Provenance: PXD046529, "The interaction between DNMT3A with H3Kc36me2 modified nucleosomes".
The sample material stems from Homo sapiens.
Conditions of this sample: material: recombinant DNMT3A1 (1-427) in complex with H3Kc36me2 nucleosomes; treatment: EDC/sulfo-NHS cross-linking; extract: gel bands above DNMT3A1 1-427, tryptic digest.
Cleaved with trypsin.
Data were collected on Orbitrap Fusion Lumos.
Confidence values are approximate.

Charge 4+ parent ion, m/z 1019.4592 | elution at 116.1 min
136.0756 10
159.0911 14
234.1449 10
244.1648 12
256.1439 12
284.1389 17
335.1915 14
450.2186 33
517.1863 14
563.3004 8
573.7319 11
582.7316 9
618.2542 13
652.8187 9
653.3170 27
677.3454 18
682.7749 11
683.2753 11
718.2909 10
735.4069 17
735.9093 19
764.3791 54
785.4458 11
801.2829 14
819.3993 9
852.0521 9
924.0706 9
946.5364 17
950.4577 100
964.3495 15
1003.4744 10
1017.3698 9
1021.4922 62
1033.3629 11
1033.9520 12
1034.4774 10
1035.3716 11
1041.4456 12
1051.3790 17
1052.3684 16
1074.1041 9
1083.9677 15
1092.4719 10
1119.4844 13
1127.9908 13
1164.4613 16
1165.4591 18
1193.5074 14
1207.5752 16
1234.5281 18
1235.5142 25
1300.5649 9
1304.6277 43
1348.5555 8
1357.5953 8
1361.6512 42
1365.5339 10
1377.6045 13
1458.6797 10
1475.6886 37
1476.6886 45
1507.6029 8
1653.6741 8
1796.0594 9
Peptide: HM(ox)NADTDYSIAEAAFN(deam)KGETAMTINGPWAWSNIDTSK
Certainty: 65%
Precursor neutral mass: 4073.808 Da
What each peak is: 234.1449: y2, 335.1915: y3, 450.2186: y4, 563.3004: y5, 677.3454: y6, 764.3791: y7, 950.4577: y8, 1021.4922: y9, 1207.5752: y10, 1304.6277: y11, 652.8187: y11^2, 1361.6512: y12, 1475.6886: y13, 801.2829: b7, 964.3495: b8, 1051.3790: b9, 1164.4613: b10, 582.7316: b10^2, 1235.5142: b11, 618.2542: b11^2, 682.7749: b12^2, 718.2909: b13^2, 1653.6741: b15, 1092.4719: b20^2, 1127.9908: b21^2, 1193.5074: b22^2, 1300.5649: b24^2, 1357.5953: b25^2, 1003.4744: y9-H2O, 1458.6797: y13-NH3, 1033.3629: b9-H2O, 517.1863: b9-H2O^2, 573.7319: b10-H2O^2, 1377.6045: b26-NH3^2, 256.1439: internal PW-CO, 284.1389: internal PW, 136.0756: Imm-Y, 159.0911: Imm-W, 683.2753: b12^2+i, 1165.4591: b10+i, 1476.6886: y13+i